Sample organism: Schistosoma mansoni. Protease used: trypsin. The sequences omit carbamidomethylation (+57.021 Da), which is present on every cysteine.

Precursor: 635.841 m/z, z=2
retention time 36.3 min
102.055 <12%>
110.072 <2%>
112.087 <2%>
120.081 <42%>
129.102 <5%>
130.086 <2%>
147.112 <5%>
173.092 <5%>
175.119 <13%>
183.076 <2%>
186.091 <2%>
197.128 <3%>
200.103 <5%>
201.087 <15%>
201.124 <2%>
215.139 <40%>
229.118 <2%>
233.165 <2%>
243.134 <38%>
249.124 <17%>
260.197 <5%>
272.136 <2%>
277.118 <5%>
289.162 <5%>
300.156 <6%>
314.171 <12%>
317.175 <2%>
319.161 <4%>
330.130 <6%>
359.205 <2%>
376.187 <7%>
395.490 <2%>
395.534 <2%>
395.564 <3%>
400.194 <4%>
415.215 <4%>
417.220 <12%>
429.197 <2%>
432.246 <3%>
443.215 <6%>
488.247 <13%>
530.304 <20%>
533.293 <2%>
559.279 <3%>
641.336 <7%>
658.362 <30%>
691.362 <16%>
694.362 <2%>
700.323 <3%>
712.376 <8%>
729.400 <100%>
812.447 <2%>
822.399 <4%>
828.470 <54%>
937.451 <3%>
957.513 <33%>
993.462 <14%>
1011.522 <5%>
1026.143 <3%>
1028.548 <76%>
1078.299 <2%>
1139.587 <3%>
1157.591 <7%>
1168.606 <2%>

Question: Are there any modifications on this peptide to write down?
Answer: None.

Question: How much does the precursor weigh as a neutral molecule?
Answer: The expression (m/z − 1.00728) × 2 evaluates to 1269.667 Da.

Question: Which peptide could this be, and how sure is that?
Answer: LEAEVAQLQNR
Posterior probability: 99%

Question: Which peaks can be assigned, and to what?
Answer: 102.055 E immonium, 112.087 R-NH3 immonium, 173.092 EA-CO internal, 175.119 y1, 183.076 EA-H2O internal, 200.103 AQ internal, 201.087 EA internal, 201.124 EV-CO internal, 215.139 a2, 229.118 EV internal, 243.134 b2, 272.136 y2-NH3, 289.162 y2, 300.156 AEV internal, 314.171 b3, 330.130 EAE internal, 400.194 y3-NH3, 415.215 a4, 417.220 y3, 429.197 EAEV internal, 443.215 b4, 530.304 y4, 641.336 y5-NH3, 658.362 y5, 712.376 y6-NH3, 729.400 y6, 828.470 y7, 957.513 y8, 1011.522 y9-NH3, 1028.548 y9, 1139.587 y10-H2O, 1157.591 y10
Probable co-eluting peptide: FEGNMGTTLGDK, charge 2, m/z 635.29; its peaks: 147.112 y1, 277.118 b2, 319.161 y3, 432.246 y4, 533.293 y5, 691.362 y7, 822.399 y8, 993.462 y10